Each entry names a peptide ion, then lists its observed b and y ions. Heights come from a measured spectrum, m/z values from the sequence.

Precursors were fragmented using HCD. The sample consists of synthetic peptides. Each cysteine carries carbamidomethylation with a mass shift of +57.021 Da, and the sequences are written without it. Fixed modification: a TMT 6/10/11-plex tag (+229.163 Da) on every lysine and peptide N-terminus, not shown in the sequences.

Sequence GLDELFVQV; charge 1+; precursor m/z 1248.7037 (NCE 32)
246.145 | 10 "y2" / 287.192 | 60 "b1" / 400.276 | 80 "b2" / 515.303 | 599 "b3" / 644.345 | 679 "b4" / 757.429 | 739 "b5" /
904.498 | 999 "b6" / 1003.566 | 460 "b7" / 1131.625 | 190 "b8"

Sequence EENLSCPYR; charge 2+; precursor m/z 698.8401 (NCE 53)
175.119 | 999 "y1" / 298.136 | 30 "y4++" / 338.182 | 50 "y2" / 359.213 | 629 "b1" / 435.235 | 160 "y3" / 488.255 | 629 "b2" /
595.266 | 30 "y4" / 602.298 | 799 "b3" / 682.298 | 20 "y5" / 715.382 | 110 "b4" / 795.382 | 10 "y6" / 802.414 | 50 "b5" /
909.425 | 10 "y7"

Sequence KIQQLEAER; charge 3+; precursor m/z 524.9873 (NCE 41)
175.119 | 829 "y1" / 294.218 | 300 "b1++" / 304.162 | 40 "y2" / 350.760 | 190 "b2++" / 375.199 | 410 "y3" / 414.789 | 529 "b3++" /
478.818 | 909 "b4++" / 504.241 | 170 "y4" / 535.360 | 539 "b5++" / 587.428 | 130 "b1" / 599.882 | 999 "b6++" / 617.325 | 240 "y5" /
635.400 | 300 "b7++" / 699.922 | 280 "b8++" / 745.384 | 220 "y6" / 828.571 | 90 "b3" / 873.442 | 260 "y7" / 956.629 | 50 "b4" /
986.527 | 320 "y8"

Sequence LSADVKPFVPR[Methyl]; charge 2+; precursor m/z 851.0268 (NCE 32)
189.135 | 270 "y1" / 286.187 | 280 "y2" / 343.254 | 490 "b1" / 385.256 | 40 "y3" / 430.286 | 190 "b2" / 493.821 | 40 "y6++" /
501.323 | 110 "b3" / 536.842 | 110 "b6++" / 543.355 | 929 "y7++" / 600.869 | 60 "y8++" / 616.350 | 859 "b4" / 629.377 | 370 "y5" /
636.387 | 50 "y9++" / 658.903 | 350 "b8++" / 679.903 | 150 "y10++" / 708.437 | 999 "b9++" / 715.419 | 190 "b5" / 986.635 | 140 "y6" /
1072.677 | 300 "b6" / 1085.703 | 470 "y7" / 1200.730 | 120 "y8" / 1271.767 | 90 "y9" / 1316.798 | 60 "b8" / 1358.799 | 390 "y10" /
1415.866 | 170 "b9"

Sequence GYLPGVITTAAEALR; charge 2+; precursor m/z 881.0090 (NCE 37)
175.119 | 310 "y1" / 287.192 | 230 "b1" / 288.203 | 40 "y2" / 359.240 | 200 "y3" / 450.255 | 999 "b2" / 488.283 | 30 "y4" /
559.320 | 30 "y5" / 563.339 | 889 "b3" / 599.843 | 20 "y12++" / 630.357 | 40 "y6" / 717.413 | 110 "b5" / 731.405 | 60 "y7" /
816.482 | 210 "b6" / 832.452 | 110 "y8" / 929.566 | 100 "b7" / 945.536 | 130 "y9" / 1030.613 | 50 "b8" / 1044.605 | 20 "y10" /
1101.626 | 70 "y11" / 1131.661 | 20 "b9" / 1198.679 | 949 "y12" / 1202.698 | 30 "b10" / 1273.735 | 20 "b11" / 1311.763 | 120 "y13" /
1402.778 | 40 "b12" / 1474.826 | 60 "y14" / 1586.899 | 20 "b14"